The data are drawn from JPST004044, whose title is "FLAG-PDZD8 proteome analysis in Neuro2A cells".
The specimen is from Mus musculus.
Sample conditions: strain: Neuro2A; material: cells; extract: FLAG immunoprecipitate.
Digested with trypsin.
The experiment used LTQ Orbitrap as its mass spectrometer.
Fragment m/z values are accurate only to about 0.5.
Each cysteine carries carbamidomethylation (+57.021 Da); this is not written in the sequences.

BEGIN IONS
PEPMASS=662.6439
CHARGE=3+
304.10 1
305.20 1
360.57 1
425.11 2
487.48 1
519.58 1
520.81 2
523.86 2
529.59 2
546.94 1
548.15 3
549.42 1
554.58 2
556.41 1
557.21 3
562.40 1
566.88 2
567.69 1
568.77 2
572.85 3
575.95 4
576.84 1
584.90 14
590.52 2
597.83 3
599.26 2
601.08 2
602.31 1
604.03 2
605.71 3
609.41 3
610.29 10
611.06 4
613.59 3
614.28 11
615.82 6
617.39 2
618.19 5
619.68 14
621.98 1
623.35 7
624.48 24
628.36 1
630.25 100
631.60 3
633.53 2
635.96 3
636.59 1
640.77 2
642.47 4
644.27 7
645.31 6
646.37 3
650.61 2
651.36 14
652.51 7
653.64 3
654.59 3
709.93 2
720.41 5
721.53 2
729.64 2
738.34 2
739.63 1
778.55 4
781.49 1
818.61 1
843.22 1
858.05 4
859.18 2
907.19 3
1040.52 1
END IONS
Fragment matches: 651.36 -> y5, 615.82 -> y9²⁺, 709.93 -> y11²⁺, 778.55 -> y12²⁺, 584.90 -> b10²⁺, 720.41 -> y6-H3PO4, 566.88 -> y9-H3PO4²⁺, 617.39 -> y10-H3PO4²⁺, 619.68 -> b11-H3PO4²⁺, 630.25 -> parent-H3PO4³⁺, 652.51 -> y5 iso1, 721.53 -> y6-H3PO4 iso1
Potential peptides:
- ATEEHSTRQKS[+79.9663]PEIHR - probable
Organism: Mus musculus
Residues the ladder does not order: A1-E4, S6-T7, R8-K10, P12-R16